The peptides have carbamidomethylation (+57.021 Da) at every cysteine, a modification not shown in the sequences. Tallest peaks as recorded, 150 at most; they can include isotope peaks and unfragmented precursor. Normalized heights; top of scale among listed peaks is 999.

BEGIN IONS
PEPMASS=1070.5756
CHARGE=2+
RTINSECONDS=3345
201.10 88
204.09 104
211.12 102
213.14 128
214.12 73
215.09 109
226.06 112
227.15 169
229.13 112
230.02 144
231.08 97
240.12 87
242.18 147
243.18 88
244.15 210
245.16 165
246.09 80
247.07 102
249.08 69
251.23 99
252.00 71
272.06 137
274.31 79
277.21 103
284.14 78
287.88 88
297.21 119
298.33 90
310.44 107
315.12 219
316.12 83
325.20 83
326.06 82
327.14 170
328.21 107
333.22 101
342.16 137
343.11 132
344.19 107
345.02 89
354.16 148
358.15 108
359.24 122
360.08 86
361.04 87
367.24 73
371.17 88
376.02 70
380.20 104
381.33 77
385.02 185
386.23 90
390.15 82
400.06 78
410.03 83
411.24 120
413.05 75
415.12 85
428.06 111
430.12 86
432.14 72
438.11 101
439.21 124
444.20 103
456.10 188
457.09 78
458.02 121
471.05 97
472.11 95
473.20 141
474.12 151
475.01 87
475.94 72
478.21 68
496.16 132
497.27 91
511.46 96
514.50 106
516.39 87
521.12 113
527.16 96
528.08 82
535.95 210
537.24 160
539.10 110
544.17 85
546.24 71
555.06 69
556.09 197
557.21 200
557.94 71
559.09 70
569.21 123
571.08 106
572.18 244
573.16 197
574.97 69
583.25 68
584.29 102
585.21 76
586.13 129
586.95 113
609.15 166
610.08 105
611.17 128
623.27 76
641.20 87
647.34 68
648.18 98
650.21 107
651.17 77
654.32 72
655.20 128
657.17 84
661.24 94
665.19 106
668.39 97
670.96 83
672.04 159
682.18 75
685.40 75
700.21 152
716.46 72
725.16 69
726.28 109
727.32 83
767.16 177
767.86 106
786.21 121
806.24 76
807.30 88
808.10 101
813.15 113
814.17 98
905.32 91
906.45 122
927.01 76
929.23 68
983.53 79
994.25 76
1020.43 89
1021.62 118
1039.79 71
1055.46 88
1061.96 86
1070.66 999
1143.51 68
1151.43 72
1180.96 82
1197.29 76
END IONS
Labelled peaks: y3+ at 315.12, y2+ at 244.15, y5+ at 557.21, b2-H2O+ or y2-NH3+ at 227.15, b7+ at 700.21, b5+ at 474.12, b4+ at 359.24, y4+ at 444.20, y10+ at 1055.46
What it could be:
1) MLGGDLLLANSSSNPILEAPK (high)
Elemental formula: C93H158N24O31S
Mass error: +5.6 ppm
Cleavages seen: 8 of 20
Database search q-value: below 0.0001
Protein match: Probable metallo-hydrolase YqjP (yqjP, P54553)
Residues: 180-200
Organism: Bacillus subtilis

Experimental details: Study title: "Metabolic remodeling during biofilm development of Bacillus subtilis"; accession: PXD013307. Material from Bacillus subtilis subsp. subtilis NCIB 3610 = ATCC 6051 = DSM 10 was analysed. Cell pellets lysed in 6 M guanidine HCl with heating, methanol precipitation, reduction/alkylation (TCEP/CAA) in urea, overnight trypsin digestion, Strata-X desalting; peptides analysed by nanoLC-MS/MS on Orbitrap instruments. Recorded for this sample: strain: NCIB 3610; material: pellicle biofilm cells; time: 28 h. Protease: trypsin. For these spectra the fragmentation method was HCD. Fragments were measured at unit resolution, so match them within 0.5 m/z.